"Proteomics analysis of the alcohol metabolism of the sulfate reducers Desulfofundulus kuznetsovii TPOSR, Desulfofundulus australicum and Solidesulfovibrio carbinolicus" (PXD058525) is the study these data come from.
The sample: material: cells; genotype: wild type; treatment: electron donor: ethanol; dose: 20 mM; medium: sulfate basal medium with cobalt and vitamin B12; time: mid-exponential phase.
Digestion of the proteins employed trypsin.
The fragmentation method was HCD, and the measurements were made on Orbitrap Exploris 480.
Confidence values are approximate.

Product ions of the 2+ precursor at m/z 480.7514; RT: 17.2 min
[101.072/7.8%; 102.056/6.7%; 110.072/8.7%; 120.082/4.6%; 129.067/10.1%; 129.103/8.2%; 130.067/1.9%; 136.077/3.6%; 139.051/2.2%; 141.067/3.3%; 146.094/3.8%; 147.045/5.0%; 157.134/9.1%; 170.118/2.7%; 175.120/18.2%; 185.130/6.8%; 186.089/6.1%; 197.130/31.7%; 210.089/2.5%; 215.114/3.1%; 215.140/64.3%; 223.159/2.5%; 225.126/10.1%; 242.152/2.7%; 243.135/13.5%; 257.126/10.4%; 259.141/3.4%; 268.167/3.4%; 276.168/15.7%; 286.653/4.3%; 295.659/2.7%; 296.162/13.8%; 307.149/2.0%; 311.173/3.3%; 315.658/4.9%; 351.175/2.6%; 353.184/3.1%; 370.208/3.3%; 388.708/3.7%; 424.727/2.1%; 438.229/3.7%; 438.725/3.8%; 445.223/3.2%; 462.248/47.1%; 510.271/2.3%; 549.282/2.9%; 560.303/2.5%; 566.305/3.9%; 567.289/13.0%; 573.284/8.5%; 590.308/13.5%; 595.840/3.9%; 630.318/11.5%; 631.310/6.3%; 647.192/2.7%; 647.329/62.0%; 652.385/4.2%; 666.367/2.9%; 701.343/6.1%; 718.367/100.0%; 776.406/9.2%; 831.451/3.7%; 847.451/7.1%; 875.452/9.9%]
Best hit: ELAGQWTR
Confidence: 0.99
Alternative assignments: none
PTMs: none
Bond coverage: 7 of 7
Residues the ladder does not order: none
Ions assigned: 718.37: y6, 215.14: a2, 647.33: y5, 462.25: y3, 175.12: y1, 276.17: y2, 296.16: b3-18, 243.14: b2, 590.31: y4, 257.13: internal AGQ, 225.13: b2-18, 129.07: internal AG, 157.13: internal LA-28, 573.28: y4-17, 101.07: imm(Q), 185.13: internal LA, 102.06: a1, 186.09: internal GQ, 701.34: y6-17, 315.66: y5-17^2, 286.65: y4-18^2, 831.45: y7, 259.14: y2-17, 370.21: internal LAGQ, 445.22: y3-17, 353.18: b4-18, 242.15: internal LAG, 295.66: y4^2, 351.18: y6-17^2